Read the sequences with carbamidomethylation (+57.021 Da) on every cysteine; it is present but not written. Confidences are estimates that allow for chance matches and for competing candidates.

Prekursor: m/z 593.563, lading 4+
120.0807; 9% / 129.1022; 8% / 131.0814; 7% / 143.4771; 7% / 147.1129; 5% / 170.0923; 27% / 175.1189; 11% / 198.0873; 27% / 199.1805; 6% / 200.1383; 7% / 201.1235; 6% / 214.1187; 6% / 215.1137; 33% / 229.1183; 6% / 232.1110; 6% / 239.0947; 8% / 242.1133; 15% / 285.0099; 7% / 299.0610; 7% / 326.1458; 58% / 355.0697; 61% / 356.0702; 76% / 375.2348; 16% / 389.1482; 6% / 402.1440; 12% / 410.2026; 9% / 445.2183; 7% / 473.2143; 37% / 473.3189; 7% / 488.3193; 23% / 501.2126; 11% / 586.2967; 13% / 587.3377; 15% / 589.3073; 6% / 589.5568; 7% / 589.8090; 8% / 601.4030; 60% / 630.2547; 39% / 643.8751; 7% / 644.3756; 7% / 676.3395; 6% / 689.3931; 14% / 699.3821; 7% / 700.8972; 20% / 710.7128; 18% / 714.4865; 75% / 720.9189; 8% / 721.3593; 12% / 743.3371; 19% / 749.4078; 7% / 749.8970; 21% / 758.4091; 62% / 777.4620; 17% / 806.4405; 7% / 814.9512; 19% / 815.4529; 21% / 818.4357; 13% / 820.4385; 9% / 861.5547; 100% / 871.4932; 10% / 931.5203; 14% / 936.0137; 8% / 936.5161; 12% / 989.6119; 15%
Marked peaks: 147.11: y1, 473.32: y4, 689.39: y6, 818.44: y7, 931.52: y8, 587.34: y10²⁺, 643.88: y11²⁺, 700.90: y12²⁺, 758.41: y13²⁺, 814.95: y14²⁺, 871.49: y15²⁺, 936.01: y16²⁺, 710.71: y18³⁺, 242.11: b2, 402.14: b3, 501.21: b4, 630.25: b5, 743.34: b6, 129.10: y1-H2O, 200.14: y3-NH3²⁺, 749.41: y13-H2O²⁺, 749.90: y13-NH3²⁺, 806.44: y14-NH3²⁺, 214.12: a2, 473.21: a4, 589.31: p-NH3⁴⁺, 389.15: internal CVE, 589.56: p-NH3⁴⁺ iso1, 589.81: p-NH3⁴⁺ iso2, 644.38: y11²⁺ iso1, 815.45: y14²⁺ iso1, 936.52: y16²⁺ iso1
Candidate sequences:
1. (+26.02)-SQCVELIDNINKIESEGLRK (80%)
2. anything else (20%)
Observed mass: 2370.223 Da

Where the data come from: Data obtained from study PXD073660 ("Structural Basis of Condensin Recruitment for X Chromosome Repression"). organism=Caenorhabditis elegans. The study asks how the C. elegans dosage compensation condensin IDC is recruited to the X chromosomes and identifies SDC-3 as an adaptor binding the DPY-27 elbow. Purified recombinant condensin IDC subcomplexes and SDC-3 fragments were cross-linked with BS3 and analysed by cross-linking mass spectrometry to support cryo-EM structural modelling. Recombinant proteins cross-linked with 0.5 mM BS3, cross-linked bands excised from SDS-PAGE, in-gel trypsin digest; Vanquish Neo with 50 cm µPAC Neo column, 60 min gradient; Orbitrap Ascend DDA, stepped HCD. Sample details: treatment: BS3 cross-linking; dose: 0.5 mM BS3; extract: in-gel trypsin digest of cross-linked bands. The digestion used trypsin. Instrument | Orbitrap Ascend.